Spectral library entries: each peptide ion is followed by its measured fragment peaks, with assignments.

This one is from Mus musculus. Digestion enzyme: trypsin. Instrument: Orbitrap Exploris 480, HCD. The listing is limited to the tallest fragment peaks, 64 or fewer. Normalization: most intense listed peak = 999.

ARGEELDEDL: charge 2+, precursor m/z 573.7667
120.0821  159; 129.1023  217; 132.1020  424 y1; 143.5121  85; 201.1223  164
212.8021  95; 217.0833  107; 229.1187  140 y2-H2O; 247.1286  259 y2; 255.1454  258
256.1478  342; 313.3111  107; 347.6782  104; 475.2757  142; 543.2506  477 b5
555.3481  257; 656.3392  329 b6; 709.2504  110; 745.4080  149; 761.7324  128
771.3668  999 b7; 900.4114  325 b8; 1015.4316  680 b9; 1016.4219  272
How sure: 0.99

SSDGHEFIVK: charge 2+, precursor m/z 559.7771
120.0810  199 imm. F; 129.1024  788 y1-H2O; 130.0869  491 y1-NH3; 136.0755  792; 143.1185  134
147.0778  130 a2; 147.1126  999 y1; 170.2283  147; 173.1290  222; 175.0718  269 b2
175.1198  146; 215.1405  170; 230.1286  250; 246.1808  285 y2; 274.1881  564
403.8201  134; 415.2350  156 y7 2+; 484.1826  226 b5; 503.2320  223; 516.2711  208 y9 2+
521.2462  135; 600.3107  159; 613.2184  299 b6; 635.3806  206 y5; 702.5561  148
709.8054  156; 760.2899  673 b7; 763.4111  272; 772.4360  177 y6; 845.3745  222 a8
846.4176  258; 855.3493  148 b8-H2O; 873.3751  438 b8; 936.0160  181; 944.5032  183
How sure: 0.99

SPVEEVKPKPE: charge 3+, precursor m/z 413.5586
129.1021  999; 130.0866  114; 136.0756  819; 147.0447  96; 147.1130  186
157.0976  344 a2; 169.1339  252; 175.1185  118; 185.0939  118 b2; 197.1289  122
199.1800  116; 226.1556  298; 229.1183  159; 245.1131  702 y2; 338.1846  154
349.2202  115 y6 2+; 384.5474  338 y10 3+; 455.2147  147 internal-PVEE; 469.2534  150 y8-H2O 2+; 470.2628  440 y4
478.2616  213 y8 2+; 527.7945  230 y9 2+; 528.2885  167; 537.2756  158; 576.3152  99 y10 2+
576.8199  141 y10 2+ M+1; 591.2844  124; 598.3530  158 y5; 679.8013  93; 826.4671  202 y7
How sure: 0.99

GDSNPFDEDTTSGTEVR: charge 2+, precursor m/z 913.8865
217.1326  288; 561.2967  476 y5; 604.2230  274 internal-PFDED; 648.3294  334 y6; 727.3205  556 y13 2+
727.8348  426; 849.4140  443; 850.4281  613 y8; 965.4509  893 y9; 1094.4994  583 y10
1209.5262  937 y11; 1356.5983  667 y12; 1453.6401  999 y13
How sure: 0.99